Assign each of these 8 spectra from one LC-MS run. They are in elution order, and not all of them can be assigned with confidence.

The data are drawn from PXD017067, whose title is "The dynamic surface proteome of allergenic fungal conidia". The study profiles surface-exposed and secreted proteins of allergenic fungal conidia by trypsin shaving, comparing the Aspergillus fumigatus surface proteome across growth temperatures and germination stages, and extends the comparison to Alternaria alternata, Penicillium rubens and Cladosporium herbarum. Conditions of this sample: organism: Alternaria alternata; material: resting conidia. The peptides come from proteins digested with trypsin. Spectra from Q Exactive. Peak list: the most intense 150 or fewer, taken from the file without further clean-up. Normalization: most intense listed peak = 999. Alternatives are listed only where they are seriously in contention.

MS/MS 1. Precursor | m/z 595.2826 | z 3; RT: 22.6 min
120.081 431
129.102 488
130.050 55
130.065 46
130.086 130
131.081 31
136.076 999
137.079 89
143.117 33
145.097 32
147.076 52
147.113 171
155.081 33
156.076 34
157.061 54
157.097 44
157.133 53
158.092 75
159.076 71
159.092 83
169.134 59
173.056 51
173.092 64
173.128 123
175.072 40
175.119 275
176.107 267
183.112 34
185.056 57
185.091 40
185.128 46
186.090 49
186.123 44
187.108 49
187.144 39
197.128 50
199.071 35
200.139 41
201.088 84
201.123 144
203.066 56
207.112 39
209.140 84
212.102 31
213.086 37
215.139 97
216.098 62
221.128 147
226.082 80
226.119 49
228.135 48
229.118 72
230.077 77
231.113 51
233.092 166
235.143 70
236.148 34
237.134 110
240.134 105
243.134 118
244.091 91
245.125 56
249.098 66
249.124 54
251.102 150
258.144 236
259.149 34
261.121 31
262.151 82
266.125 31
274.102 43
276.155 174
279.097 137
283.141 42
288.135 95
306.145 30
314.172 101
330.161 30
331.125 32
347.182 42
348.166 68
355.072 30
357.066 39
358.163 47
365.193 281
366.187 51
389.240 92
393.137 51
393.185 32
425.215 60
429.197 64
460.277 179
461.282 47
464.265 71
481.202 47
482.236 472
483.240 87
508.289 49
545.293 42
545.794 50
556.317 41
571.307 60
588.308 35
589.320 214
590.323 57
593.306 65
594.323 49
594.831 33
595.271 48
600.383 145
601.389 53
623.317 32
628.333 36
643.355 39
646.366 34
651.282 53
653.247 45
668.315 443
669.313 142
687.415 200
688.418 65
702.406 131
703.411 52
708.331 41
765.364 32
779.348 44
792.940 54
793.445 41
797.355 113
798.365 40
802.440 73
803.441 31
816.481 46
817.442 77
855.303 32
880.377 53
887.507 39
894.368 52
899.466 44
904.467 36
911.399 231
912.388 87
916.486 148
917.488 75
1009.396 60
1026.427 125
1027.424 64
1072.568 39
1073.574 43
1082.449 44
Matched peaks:
y(1) +K: 147.113
y(2) +E: 276.155
y(3) +I: 389.240
y(4) +A: 460.277
y(5) +E: 589.320
y(6) +L: 702.406
y(8) +SD: 904.467
b(2) +VQ: 228.135
b(3) +H: 365.193
b(4) +V: 464.265
b(5) +E: 593.306
b(6) +D: 708.331
b(8) +GD: 880.377
b(10) +SD: 1082.449
y(1)-H2O: 129.102
y(1)-NH3: 130.086
y(2)-H2O: 258.144
y(5)-H2O: 571.307
b(3)-H2O: 347.182
b(3)-NH3: 348.166
a(2): 200.139
y(2)-H2O 13C: 259.149
y(4) 13C: 461.282
y(5) 13C: 590.323
y(6) 13C: 703.411
Match: VQHVEDGDSDLEAIEK (99%)

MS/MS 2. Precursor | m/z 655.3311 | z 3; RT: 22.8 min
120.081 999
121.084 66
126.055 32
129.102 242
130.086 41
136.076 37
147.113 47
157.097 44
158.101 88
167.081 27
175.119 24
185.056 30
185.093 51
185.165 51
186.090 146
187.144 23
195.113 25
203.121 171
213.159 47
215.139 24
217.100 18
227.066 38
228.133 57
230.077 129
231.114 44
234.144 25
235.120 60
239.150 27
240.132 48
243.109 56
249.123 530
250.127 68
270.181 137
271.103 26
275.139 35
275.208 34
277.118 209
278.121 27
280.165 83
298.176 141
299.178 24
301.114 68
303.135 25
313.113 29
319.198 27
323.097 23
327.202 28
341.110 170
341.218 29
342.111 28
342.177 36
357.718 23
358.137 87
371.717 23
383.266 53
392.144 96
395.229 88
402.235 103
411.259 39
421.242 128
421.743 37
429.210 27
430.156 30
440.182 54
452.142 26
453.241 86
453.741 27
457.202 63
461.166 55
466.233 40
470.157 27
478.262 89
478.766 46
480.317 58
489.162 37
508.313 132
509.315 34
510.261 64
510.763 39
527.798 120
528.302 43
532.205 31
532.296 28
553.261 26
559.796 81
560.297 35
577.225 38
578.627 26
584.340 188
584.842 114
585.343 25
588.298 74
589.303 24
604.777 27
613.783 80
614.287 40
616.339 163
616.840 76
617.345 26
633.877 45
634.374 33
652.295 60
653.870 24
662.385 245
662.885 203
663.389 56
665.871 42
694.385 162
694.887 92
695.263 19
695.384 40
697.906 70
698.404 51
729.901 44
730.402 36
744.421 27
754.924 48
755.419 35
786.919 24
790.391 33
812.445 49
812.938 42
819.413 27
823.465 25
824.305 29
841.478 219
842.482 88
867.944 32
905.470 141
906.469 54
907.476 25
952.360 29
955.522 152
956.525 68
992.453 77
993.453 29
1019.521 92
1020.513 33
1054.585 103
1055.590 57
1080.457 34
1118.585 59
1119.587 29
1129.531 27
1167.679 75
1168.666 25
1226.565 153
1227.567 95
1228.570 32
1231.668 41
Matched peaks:
y(1) +K: 147.113
y(2) +K: 275.208
y(6): 790.391
y(8) +SD: 992.453
y(9) +H: 1129.531
y(10) +P: 1226.565
y(10)++: 613.783
y(15)+++: 578.627
b(2) +MV: 231.114
y(1)-H2O: 129.102
y(1)-NH3: 130.086
y(10)-H2O++: 604.777
a(2): 203.121
y(10)++ 13C: 614.287
y(8) 13C: 993.453
y(10) 13C: 1227.567
y(10) 13C2: 1228.570
Match: MVPPSLIPHSDEEEQKK (90%)

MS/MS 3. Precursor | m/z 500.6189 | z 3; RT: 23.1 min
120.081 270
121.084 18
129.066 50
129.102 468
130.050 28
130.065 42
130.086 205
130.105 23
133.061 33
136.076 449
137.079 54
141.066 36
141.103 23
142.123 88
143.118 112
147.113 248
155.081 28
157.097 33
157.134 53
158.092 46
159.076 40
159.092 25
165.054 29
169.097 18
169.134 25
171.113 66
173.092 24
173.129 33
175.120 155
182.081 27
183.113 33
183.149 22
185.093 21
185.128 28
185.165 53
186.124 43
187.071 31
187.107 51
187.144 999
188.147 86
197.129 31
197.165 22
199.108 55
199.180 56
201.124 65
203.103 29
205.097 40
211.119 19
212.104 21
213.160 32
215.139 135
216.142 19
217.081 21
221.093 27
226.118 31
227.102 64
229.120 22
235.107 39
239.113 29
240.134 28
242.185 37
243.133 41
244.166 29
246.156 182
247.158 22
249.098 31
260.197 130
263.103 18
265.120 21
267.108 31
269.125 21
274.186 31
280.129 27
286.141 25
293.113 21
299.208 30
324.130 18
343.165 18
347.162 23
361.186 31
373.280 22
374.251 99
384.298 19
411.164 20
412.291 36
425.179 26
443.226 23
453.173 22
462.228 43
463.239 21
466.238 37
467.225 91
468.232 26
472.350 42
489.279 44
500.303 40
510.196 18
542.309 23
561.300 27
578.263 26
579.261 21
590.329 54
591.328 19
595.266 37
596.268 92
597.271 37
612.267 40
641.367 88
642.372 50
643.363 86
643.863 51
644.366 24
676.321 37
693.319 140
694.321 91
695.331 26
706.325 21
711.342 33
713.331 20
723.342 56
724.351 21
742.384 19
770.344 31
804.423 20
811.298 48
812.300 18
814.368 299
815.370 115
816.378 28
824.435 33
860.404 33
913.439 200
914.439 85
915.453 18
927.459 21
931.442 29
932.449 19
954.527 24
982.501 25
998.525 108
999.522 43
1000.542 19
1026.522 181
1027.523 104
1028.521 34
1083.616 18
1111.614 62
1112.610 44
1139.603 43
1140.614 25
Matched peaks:
y(1) +K: 147.113
y(2) +I: 260.197
y(3) +L: 373.280
y(3)++: 187.144
y(4) +V: 472.350
y(10): 1083.616
y(10)++: 542.309
y(12)++ +TT: 643.363
b(2) +TI: 215.139
y(1)-H2O: 129.102
y(1)-NH3: 130.086
y(2)-H2O: 242.185
b(2)-H2O: 197.129
b(2) 13C: 216.142
y(12)++ 13C: 643.863
y(12)++ 13C2: 644.366
Match: TITTPREGGDVLIK (90%)

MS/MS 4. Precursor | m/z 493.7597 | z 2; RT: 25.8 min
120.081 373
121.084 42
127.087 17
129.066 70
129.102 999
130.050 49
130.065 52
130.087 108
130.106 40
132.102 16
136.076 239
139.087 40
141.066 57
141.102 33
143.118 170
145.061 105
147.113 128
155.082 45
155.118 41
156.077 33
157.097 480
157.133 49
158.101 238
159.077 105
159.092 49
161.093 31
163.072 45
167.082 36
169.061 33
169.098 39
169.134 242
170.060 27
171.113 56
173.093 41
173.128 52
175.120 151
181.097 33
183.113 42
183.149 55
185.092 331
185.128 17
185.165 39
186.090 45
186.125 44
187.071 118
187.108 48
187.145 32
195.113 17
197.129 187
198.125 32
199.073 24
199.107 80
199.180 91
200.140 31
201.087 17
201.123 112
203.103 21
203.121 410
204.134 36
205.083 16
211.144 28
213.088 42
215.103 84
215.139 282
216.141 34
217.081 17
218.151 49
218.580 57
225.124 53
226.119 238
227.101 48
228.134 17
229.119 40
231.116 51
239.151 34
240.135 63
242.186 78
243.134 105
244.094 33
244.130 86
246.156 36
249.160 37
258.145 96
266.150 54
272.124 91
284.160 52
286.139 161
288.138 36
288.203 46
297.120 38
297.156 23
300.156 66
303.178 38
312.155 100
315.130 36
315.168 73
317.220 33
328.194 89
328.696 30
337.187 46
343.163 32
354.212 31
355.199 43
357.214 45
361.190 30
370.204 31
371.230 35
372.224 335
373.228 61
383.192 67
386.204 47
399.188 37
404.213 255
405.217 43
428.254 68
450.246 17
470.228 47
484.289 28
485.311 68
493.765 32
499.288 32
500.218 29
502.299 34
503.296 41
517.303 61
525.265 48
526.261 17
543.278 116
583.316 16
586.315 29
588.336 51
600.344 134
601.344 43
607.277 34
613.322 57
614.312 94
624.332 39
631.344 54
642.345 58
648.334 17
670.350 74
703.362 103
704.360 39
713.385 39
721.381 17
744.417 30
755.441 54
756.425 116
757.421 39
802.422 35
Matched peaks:
y(2) +AA: 161.093
y(4) +KD: 404.213
y(5) +I: 517.303
y(6) +A: 588.336
y(7) +D: 703.362
y(9)++ +PV: 450.246
b(2) +SP: 185.092
b(3) +V: 284.160
b(4) +D: 399.188
b(5) +A: 470.228
y(4)-H2O: 386.204
y(5)-H2O: 499.288
b(2)-H2O: 167.082
b(3)-H2O: 266.150
a(2): 157.097
precursor++: 493.765
y(4) 13C: 405.217
y(7) 13C: 704.360
Match: SPVDAIKDAA (70%)

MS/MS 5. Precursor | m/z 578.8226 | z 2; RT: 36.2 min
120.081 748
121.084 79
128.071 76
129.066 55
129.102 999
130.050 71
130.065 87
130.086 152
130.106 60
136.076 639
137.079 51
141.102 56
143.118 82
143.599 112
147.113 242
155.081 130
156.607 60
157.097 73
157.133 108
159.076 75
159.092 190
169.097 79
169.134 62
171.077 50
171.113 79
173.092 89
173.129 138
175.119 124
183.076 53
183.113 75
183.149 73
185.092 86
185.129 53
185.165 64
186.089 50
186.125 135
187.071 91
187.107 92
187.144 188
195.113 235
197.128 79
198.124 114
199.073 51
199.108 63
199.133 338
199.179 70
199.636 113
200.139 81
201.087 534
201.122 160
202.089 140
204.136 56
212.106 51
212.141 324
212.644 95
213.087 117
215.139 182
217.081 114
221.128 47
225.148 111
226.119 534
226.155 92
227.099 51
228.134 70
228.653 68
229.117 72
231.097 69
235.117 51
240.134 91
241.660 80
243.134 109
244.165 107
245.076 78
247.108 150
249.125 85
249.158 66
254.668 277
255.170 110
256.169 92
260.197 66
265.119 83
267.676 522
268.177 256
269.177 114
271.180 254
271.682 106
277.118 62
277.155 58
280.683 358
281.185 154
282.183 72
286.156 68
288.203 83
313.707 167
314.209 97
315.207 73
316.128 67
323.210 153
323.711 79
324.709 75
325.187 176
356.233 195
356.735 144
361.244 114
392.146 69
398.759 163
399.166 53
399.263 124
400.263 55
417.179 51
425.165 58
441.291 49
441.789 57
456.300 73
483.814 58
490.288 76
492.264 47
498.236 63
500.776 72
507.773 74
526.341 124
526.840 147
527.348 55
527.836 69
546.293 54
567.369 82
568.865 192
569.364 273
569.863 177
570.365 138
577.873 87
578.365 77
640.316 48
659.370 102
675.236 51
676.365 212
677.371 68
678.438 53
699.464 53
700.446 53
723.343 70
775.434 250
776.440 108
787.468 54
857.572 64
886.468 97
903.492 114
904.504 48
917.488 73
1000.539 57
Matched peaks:
y(1) +K: 147.113
y(2) +I: 260.197
y(3) +T: 361.244
y(4) +E: 490.288
y(5) +W: 676.365
y(6) +V: 775.434
y(7) +Q: 903.492
y(8) +P: 1000.539
y(8)++: 500.776
b(2) +GV: 157.097
y(1)-NH3: 130.086
y(7)-NH3: 886.468
y(8)-NH3++: 492.264
a(2): 129.102
a(3): 226.155
W immonium: 159.092
y(5) 13C: 677.371
y(6) 13C: 776.440
y(7) 13C: 904.504
Match: GVPQVWETIK (99%)

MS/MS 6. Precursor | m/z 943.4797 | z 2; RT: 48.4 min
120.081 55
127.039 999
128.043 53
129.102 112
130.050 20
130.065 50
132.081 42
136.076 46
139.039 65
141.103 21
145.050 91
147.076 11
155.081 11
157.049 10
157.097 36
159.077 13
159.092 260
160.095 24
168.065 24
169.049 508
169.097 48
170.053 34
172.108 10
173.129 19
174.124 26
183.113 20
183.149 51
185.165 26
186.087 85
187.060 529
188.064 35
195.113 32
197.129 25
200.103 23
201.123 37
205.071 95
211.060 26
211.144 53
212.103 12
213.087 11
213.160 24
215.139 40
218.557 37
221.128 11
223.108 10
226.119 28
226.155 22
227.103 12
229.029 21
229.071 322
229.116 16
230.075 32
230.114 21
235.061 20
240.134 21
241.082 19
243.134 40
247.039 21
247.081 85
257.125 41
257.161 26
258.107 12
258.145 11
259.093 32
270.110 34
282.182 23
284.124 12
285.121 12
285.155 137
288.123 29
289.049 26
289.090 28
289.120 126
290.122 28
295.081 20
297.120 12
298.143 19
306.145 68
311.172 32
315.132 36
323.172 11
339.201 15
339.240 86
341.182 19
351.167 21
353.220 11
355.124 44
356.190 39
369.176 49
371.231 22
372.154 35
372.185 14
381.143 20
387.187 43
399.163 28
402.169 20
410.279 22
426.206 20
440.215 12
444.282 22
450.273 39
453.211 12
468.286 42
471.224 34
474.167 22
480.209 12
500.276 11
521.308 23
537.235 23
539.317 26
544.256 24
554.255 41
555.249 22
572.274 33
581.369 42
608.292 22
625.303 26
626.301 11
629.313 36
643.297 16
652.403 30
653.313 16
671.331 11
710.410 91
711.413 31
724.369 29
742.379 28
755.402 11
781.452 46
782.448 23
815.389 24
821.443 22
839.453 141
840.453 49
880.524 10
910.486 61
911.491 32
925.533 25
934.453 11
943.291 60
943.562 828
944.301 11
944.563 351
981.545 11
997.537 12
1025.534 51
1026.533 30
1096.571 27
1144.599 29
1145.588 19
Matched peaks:
y(2) +WT: 306.145
y(7): 934.453
y(9) +PL: 1144.599
b(2) +VG: 157.097
b(3) +Q: 285.155
b(4) +A: 356.190
b(5) +D: 471.224
b(6) +T: 572.274
b(7) +V: 671.331
b(8) +A: 742.379
b(5)-H2O: 453.211
b(6)-H2O: 554.255
b(6)-NH3: 555.249
b(8)-H2O: 724.369
a(2): 129.102
a(3): 257.161
W immonium: 159.092
W immonium 13C: 160.095
Match: VGQADTVAPLKELEEWT (35%)

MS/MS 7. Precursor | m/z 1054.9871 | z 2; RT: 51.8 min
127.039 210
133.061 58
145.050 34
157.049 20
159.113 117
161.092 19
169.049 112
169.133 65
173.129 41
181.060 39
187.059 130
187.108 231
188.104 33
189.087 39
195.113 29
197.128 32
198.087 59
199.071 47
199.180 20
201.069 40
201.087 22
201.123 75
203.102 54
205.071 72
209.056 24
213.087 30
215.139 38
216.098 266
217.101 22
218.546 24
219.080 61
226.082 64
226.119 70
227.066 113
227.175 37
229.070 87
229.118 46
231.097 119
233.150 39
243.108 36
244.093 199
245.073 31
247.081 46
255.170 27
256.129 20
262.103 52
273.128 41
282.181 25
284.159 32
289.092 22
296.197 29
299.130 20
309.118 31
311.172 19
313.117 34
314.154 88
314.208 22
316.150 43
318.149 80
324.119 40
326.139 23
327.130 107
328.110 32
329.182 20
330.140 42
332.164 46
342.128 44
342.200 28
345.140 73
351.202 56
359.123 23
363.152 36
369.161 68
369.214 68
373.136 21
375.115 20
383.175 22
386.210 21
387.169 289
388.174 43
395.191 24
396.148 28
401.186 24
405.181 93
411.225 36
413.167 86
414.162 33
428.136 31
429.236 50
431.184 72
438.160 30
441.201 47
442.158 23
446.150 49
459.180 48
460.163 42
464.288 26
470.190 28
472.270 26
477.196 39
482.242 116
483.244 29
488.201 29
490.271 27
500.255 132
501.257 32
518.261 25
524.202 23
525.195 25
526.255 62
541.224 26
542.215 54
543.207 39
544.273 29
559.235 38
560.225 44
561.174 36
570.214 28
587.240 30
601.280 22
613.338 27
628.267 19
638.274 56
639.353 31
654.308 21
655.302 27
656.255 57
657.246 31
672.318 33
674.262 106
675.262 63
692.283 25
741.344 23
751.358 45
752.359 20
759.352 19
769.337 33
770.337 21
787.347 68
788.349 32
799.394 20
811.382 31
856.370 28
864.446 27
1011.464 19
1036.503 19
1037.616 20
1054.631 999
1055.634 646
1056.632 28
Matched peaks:
y(1) +N: 133.061
y(2) +E: 262.103
y(3) +T: 363.152
y(4) +N: 477.196
y(6) +SQ: 692.283
b(2) +SV: 187.108
b(3) +M: 318.149
b(4) +S: 405.181
b(5) +I: 518.261
y(2)-H2O: 244.093
y(3)-H2O: 345.140
y(4)-H2O: 459.180
y(4)-NH3: 460.163
y(5)-H2O: 587.240
b(4)-H2O: 387.169
b(5)-H2O: 500.255
b(6)-H2O: 613.338
a(2): 159.113
a(5): 490.271
internal SIL-H2O: 296.197
internal LSQ-H2O: 311.172
internal MSI-H2O: 314.154
internal SIL: 314.208
internal SDI: 316.150
internal LSQ: 329.182
internal SQN: 330.140
internal MSI: 332.164
internal ILD: 342.200
internal DAGD: 359.123
internal GDSD: 375.115
internal SILD: 429.236
b(4)-H2O 13C: 388.174
b(5)-H2O 13C: 501.257
Match: SVMSILDAGDSDILSQNTEN (90%)

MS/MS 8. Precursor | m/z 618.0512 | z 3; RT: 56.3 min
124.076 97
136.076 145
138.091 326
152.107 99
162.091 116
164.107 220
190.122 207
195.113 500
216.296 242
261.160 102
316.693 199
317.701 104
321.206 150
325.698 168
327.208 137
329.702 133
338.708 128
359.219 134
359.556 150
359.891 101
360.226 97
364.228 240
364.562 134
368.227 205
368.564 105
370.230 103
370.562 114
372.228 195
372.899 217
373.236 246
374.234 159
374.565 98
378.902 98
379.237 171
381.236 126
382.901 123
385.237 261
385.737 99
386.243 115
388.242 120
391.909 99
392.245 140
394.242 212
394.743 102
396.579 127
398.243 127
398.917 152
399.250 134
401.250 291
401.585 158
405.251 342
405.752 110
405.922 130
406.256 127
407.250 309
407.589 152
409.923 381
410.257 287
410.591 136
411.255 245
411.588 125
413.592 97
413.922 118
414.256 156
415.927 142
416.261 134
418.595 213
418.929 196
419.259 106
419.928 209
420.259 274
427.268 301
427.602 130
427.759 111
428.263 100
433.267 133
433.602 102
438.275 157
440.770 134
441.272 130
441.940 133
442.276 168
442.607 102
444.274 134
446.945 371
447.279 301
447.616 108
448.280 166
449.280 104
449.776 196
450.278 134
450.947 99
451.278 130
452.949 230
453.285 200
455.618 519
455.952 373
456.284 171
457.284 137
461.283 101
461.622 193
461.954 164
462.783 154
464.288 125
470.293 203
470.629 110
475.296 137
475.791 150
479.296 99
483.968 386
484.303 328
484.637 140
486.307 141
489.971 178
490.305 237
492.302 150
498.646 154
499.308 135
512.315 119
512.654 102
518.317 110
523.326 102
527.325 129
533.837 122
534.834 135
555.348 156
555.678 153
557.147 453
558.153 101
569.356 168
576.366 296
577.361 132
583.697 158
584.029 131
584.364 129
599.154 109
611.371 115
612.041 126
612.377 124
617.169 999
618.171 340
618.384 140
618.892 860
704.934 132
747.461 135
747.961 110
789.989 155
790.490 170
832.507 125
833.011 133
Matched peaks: none made
Match: no peptide assigned